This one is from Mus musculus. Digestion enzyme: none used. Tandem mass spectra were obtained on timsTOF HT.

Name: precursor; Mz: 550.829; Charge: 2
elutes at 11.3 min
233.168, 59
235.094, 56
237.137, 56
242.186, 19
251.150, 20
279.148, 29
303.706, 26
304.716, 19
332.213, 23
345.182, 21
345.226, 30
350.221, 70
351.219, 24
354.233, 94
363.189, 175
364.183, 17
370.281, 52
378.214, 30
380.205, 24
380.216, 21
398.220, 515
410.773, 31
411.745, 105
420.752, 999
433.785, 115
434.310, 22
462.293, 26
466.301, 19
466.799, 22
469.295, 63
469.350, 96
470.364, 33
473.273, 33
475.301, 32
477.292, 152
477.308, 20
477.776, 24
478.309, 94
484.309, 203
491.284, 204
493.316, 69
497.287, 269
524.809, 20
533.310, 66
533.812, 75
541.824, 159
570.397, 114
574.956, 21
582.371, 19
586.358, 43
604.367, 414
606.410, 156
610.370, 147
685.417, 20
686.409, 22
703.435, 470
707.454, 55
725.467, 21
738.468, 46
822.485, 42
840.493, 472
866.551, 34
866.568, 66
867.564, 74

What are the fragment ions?
233.168 -> a2 | 235.094 -> y2 | 237.137 -> y4-18^2+ | 242.186 -> int LK | 251.150 -> int IH | 345.182 -> y3-18 | 350.221 -> int IHV | 363.189 -> y3 | 370.281 -> int LKK | 380.205 -> b3-18 | 398.220 -> b3 | 411.745 -> y7-18^2+ | 420.752 -> y7^2+ | 433.785 -> b7^2+ | 469.295 -> a4 | 469.350 -> int VLKK | 473.273 -> y4-18 | 475.301 -> b8-18^2+ | 477.292 -> y8^2+ | 484.309 -> b8^2+ | 491.284 -> y4 | 497.287 -> b4 | 541.824 -> precursor-18^2+ | 586.358 -> y5-18 | 604.367 -> y5 | 610.370 -> b5 | 686.409 -> y6-17 | 703.435 -> y6 | 738.468 -> b6 | 822.485 -> y7-18 | 840.493 -> y7 | 866.568 -> b7 | 867.564 -> b7 iso1

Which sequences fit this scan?
- FIHVLKKTD, probability 0.99